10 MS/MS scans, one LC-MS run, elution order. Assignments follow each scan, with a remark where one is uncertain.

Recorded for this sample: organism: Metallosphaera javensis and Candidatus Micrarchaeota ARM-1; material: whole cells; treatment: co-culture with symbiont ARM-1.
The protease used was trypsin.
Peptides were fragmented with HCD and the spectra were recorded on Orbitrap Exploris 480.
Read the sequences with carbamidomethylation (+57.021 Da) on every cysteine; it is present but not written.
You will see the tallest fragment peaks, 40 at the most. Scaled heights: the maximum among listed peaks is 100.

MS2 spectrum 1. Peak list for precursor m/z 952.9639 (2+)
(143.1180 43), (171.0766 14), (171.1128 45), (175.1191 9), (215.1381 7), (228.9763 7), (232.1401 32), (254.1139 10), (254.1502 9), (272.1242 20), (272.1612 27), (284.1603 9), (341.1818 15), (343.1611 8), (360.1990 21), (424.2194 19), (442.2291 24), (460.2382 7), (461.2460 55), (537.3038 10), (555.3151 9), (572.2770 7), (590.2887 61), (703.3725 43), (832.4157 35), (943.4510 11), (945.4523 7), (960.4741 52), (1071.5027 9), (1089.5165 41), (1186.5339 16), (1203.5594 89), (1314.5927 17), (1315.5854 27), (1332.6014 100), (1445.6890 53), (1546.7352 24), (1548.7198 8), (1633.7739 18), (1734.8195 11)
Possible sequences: none found

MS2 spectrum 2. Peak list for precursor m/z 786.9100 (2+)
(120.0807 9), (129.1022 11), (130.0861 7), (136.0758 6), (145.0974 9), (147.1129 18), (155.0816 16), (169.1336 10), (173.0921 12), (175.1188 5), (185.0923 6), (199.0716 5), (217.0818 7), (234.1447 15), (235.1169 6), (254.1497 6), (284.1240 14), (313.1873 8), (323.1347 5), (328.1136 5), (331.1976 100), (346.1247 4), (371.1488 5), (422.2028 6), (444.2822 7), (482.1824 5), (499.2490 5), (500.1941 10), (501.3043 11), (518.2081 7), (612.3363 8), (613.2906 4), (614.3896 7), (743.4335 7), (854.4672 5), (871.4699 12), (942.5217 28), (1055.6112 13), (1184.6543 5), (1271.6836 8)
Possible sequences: unidentified

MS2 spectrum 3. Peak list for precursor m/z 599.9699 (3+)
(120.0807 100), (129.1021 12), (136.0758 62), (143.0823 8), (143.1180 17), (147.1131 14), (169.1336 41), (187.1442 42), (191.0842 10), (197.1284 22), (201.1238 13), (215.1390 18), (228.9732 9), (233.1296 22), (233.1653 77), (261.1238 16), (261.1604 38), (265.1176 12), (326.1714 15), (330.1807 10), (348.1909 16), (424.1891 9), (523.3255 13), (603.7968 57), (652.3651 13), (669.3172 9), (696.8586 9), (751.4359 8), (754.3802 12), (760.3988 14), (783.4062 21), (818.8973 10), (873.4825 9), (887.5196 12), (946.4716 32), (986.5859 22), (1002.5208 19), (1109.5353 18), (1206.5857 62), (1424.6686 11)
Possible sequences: {"IFLSMPYYMESFK[Methyl]K": 0.85, "another sequence or form": 0.15}
Modifications: methylation on K13; Error: -0.1 ppm; Matched intensity: 67%
Ions assigned:
m/z 120.08: imm(F)
m/z 129.10: y1-H2O+
m/z 136.08: imm(Y)
m/z 147.11: y1+
m/z 201.12: int. LS
m/z 233.13: int. PY-CO
m/z 233.17: a2+
m/z 261.12: int. PY
m/z 261.16: b2+
m/z 330.18: int. FLS-H2O
m/z 348.19: int. FLS
m/z 424.19: int. PYY
m/z 523.33: y4+
m/z 603.80: y9++
m/z 652.37: y5+
m/z 669.32: y10++
m/z 783.41: y6+
m/z 946.47: y7+
m/z 1109.54: y8+
m/z 1206.59: y9+
m/z 1424.67: y11+

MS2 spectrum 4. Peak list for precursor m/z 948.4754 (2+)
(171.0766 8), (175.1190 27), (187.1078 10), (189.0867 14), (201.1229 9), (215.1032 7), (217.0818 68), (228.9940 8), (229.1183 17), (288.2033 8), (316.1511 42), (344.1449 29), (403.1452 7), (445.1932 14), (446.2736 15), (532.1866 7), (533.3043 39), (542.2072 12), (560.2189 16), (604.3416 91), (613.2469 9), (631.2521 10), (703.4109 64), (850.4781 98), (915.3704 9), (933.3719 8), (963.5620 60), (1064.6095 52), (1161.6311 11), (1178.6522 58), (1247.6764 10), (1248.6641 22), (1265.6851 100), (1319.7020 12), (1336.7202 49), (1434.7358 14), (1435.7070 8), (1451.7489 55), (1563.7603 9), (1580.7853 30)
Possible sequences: none found

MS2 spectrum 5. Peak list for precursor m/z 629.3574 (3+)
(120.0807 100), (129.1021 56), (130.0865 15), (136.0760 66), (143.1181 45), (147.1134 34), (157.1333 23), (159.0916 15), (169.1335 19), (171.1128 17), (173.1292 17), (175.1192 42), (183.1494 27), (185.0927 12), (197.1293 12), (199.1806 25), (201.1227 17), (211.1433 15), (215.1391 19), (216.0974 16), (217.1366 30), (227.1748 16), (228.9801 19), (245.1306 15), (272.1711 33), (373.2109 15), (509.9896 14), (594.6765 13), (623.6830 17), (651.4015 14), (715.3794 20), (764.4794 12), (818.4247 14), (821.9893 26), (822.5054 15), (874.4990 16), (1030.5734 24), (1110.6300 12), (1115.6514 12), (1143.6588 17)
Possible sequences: {"NEDLLK[Methyl]TALSEVEK[Methyl]LR": 0.20, "NEDLLK[Methyl]TALSEVE[Methyl]KLR": 0.05, "NEDLLK[Methyl]TALSE[Methyl]VEKLR": 0.05, "another sequence or form": 0.70}
Same sequence; the site is what is uncertain.
Ions assigned for the leading candidate:
m/z 175.12: y1+
m/z 216.10: a2+
m/z 509.99: y13+++
m/z 623.68: precursor-NH3+++
m/z 651.40: y11++
m/z 764.48: y13++
m/z 821.99: y14++
m/z 874.50: y7+

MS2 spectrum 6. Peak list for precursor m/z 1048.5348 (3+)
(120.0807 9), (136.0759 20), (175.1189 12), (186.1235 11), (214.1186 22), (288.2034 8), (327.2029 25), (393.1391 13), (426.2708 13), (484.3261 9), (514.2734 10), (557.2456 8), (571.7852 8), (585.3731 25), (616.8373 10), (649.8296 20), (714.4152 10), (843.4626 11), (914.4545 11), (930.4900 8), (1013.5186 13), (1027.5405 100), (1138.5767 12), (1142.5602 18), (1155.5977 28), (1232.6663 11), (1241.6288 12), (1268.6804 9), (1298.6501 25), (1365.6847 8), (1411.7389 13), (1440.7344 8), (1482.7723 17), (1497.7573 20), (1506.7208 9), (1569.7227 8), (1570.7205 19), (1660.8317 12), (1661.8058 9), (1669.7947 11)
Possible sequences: {"AYQGHPFIVEVGLAYGGDIQPSEEPTVLR as its M+1 isotope": 0.99}
Modifications: none; Matched intensity: 74%
Ions assigned:
m/z 120.08: imm(F)
m/z 136.08: imm(Y)
m/z 175.12: y1+
m/z 288.20: y2+
m/z 393.14: int. YGGD
m/z 514.27: y9++
m/z 557.25: b5+
m/z 571.79: b10++
m/z 585.37: y5+
m/z 649.83: b12++
m/z 714.42: y6+
m/z 843.46: y7+
m/z 914.45: b8+
m/z 930.49: y8+
m/z 1013.52: b9+
m/z 1027.54: y9+
m/z 1138.58: y10-NH3+
m/z 1142.56: b10+
m/z 1155.60: y10+
m/z 1241.63: b11+
m/z 1268.68: y11+
m/z 1298.65: b12+
m/z 1411.74: b13+
m/z 1440.73: y13+
m/z 1482.77: b14+
m/z 1497.76: y14+
m/z 1660.83: y15+

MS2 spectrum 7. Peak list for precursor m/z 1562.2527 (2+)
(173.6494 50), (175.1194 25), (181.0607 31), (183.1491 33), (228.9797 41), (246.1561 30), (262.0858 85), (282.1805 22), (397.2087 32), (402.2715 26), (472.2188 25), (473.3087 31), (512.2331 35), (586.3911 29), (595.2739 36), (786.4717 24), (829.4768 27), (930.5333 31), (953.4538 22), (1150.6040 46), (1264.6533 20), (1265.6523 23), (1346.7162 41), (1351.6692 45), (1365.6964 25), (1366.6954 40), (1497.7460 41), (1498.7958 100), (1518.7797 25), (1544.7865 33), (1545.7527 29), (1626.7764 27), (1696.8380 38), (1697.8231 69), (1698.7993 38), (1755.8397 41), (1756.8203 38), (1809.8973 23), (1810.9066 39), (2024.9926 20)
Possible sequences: {"NM[Oxidation]PLADDVNLDVIAEMTN[Deamidated]GYTGADIAALAK": 0.95}
Modifications: oxidation on M2 and deamidation on N18; Error: +3.9 ppm; Matched intensity: 45%
Ions assigned:
m/z 262.09: b2+
m/z 282.18: int. PLA
m/z 397.21: int. PLAD
m/z 402.27: y4+
m/z 472.22: b4+
m/z 473.31: y5+
m/z 512.23: int. PLADD
m/z 586.39: y6+
m/z 829.48: y9+
m/z 930.53: y10+
m/z 1150.60: y12+
m/z 1265.65: y13+
m/z 1366.70: y14+
m/z 1497.75: b14+
m/z 1626.78: b15+
m/z 1697.82: y17+
m/z 1810.91: y18+
m/z 2024.99: y20+

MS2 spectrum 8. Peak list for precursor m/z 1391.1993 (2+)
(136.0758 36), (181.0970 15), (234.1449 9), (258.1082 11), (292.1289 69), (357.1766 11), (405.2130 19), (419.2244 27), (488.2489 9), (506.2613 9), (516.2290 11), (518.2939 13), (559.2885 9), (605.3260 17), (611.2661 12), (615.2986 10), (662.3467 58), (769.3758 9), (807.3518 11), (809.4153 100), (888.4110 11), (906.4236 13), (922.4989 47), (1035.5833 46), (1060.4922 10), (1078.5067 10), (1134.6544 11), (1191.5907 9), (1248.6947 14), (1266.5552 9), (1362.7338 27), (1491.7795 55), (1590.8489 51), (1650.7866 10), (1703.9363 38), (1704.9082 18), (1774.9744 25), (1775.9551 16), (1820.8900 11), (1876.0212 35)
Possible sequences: no reliable match

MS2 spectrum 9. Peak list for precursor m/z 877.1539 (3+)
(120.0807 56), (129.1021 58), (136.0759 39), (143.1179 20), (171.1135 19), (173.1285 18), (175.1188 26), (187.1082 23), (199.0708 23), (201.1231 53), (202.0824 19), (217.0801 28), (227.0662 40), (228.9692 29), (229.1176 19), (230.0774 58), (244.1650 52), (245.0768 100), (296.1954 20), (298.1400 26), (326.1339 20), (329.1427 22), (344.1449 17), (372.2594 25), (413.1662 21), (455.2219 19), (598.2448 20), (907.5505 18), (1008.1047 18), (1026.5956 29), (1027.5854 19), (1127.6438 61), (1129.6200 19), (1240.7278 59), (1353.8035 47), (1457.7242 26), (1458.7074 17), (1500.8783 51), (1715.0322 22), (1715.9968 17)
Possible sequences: {"ENVSDATVVTLFLLTNANELLKPK": 0.90}
Modifications: none; Error: +0.9 ppm; Matched intensity: 53%
Ions assigned:
m/z 120.08: imm(F)
m/z 129.10: y1-H2O+
m/z 173.13: int. TV-CO
m/z 187.11: int. VS
m/z 201.12: int. TV
m/z 227.07: b2-NH3+
m/z 244.17: y2+
m/z 326.13: b3-NH3+
m/z 372.26: y3+
m/z 413.17: b4-NH3+
m/z 598.24: b6-H2O+
m/z 907.55: y16++
m/z 1026.60: y9+
m/z 1127.64: y10+
m/z 1240.73: y11+
m/z 1353.80: y12+
m/z 1500.88: y13+
m/z 1715.03: y15+

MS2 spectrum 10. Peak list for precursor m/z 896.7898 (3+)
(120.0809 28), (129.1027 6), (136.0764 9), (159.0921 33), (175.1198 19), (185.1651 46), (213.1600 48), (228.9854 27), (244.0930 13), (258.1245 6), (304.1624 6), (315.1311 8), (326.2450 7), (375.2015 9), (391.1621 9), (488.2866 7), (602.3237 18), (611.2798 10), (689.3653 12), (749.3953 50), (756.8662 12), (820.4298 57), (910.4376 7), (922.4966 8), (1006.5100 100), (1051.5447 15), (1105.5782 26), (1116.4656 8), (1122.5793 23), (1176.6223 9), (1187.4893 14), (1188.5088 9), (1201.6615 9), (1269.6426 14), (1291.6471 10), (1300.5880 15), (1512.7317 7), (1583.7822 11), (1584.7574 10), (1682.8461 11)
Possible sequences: no peptide assigned